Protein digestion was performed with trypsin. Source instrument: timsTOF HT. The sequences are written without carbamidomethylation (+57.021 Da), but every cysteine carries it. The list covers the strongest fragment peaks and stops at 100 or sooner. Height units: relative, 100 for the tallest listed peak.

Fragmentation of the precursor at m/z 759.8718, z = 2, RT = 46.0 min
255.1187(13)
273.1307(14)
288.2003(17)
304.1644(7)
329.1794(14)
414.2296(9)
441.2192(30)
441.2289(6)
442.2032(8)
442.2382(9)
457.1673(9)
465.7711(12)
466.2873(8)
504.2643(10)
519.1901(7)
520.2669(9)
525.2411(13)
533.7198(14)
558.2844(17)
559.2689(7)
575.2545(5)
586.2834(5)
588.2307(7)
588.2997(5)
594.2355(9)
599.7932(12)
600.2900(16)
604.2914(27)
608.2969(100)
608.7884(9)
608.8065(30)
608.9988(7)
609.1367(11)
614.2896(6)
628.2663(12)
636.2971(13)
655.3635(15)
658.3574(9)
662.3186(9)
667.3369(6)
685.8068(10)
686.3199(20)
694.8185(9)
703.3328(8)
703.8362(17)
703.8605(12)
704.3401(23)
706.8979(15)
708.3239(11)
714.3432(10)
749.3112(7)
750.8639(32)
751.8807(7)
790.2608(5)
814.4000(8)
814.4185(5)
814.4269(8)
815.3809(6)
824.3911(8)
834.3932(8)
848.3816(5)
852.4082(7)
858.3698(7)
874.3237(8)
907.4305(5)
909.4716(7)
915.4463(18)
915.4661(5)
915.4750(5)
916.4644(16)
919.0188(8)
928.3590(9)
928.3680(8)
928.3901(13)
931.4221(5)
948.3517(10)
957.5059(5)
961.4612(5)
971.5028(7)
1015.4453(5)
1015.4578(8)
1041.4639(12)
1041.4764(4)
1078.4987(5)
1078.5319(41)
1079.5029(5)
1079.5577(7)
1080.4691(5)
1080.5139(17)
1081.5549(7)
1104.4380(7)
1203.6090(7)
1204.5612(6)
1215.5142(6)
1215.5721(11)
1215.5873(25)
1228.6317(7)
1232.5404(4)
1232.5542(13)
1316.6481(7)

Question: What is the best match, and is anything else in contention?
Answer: IW(kyn)HYTFYTDLR [high, 90%]

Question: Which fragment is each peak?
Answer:
288.2003 y_2
304.1644 b_2
441.2289 b_3
575.2545 internal YTFY
586.2834 b_4-H2O
599.7932 y_9-NH3²⁺
600.2900 y_9-NH3²⁺+i
604.2914 b_4
608.2969 y_9²⁺
667.3369 y_5
694.8185 y_10-NH3²⁺
703.3328 y_10²⁺
750.8639 parent-H2O²⁺
814.4185 y_6
834.3932 b_6-H2O
852.4082 b_6
915.4661 y_7
1015.4578 b_7
1078.5319 y_8
1215.5721 y_9

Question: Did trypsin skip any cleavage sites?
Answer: Missed cleavages: none.

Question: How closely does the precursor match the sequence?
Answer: The deviation from the calculated m/z of 759.8724 is -0.8 ppm.

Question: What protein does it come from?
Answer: Actin, cytoplasmic 2 (NEF87_003313, A0ABY6HUK8), residues 88 to 98.

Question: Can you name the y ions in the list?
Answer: y2, y5, y6, y7, y8, y9 and y10.